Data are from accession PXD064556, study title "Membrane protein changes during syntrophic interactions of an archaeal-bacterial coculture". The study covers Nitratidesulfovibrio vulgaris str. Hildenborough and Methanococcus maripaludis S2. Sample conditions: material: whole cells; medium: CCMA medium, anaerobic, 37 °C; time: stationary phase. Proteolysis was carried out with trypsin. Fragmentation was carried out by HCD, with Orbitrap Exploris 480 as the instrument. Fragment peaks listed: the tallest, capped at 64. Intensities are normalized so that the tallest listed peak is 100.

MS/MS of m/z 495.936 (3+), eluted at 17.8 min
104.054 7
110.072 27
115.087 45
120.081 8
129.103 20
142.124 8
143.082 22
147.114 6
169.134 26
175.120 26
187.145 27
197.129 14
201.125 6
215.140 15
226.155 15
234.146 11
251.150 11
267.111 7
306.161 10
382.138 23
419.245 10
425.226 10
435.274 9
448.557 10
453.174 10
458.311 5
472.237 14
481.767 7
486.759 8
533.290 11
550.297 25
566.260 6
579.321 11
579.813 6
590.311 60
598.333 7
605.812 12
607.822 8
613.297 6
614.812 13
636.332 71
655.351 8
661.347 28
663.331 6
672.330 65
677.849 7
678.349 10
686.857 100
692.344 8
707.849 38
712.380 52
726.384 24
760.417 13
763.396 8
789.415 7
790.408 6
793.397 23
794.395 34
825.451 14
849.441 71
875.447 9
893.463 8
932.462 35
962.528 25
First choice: ITGGPKGDVAGNLMR [confident, 99%]
Formula: C62H108N20O20S | Monoisotopic mass: 1484.7769 Da | Matched intensity: 40% | Source protein: Glu/Leu/Phe/Val dehydrogenase family protein (DVU_0964, Q72DG5) | Position in protein: 634-648 | Protein's organism: Nitratidesulfovibrio vulgaris | Precursor neutral mass: 1484.786 Da
Explained peaks: 175.120: y1, 306.161: y2, 419.245: y3, 533.290: y4, 590.311: y5, 661.347: y6, 760.417: y7, 875.447: y8, 932.462: y9, 607.822: y12(2+), 636.332: y13(2+), 686.857: y14(2+), 215.140: b2, 726.384: b8, 825.451: b9, 677.849: y14-18(2+), 678.349: y14-17(2+), 197.129: b2-18, 187.145: a2, 104.054: Imm-M
Likely co-fragmented peptide: AADEHLHGGYFIR (3+, m/z 495.92): 143.082: b2, 435.274: y3, 598.333: y4, 712.380: y6, 849.441: y7, 962.528: y8